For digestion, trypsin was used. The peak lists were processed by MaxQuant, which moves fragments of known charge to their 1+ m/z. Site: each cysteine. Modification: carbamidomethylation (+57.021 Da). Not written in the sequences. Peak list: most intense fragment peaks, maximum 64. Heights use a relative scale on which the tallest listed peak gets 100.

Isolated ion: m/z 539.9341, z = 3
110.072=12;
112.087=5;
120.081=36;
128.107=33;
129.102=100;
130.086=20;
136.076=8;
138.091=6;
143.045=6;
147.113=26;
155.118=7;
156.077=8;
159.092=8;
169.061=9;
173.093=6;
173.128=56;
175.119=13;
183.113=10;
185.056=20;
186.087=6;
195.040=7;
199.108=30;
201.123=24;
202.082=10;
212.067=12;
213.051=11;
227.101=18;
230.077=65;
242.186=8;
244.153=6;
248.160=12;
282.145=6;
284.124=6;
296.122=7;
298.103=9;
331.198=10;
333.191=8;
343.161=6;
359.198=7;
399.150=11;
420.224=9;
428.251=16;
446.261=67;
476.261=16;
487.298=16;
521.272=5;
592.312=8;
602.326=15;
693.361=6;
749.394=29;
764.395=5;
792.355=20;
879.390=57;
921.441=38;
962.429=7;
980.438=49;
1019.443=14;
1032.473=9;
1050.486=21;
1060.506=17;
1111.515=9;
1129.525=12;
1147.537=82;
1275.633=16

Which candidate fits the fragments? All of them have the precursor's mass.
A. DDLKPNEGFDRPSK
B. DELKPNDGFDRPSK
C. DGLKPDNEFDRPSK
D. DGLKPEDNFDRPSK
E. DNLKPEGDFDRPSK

Answer: E
b and y ions matched to peaks: 6 for A, 7 for B, 6 for C, 6 for D and 12 for E.

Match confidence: secure, 99%
Marked peaks: y(1)-H2O (129.102), y(10) (1147.537), b(2) (230.077), y(8) (921.441), imm. F (120.081), y(6) (749.394), y(1) (147.113), y(9) (1050.486), y(1)-NH3 (130.086), y(4) (487.298), y(11) (1275.633), y(5) (602.326), y(10)-H2O (1129.525), b(2)-H2O (212.067), b(2)-NH3 (213.051), int(PEGD) (399.150), a(2) (202.082), y(3) (331.198), y(9)-H2O (1032.473), b(3) (343.161), y(4)++ (244.153), int(PEG) (284.124), imm. R-NH3 (112.087)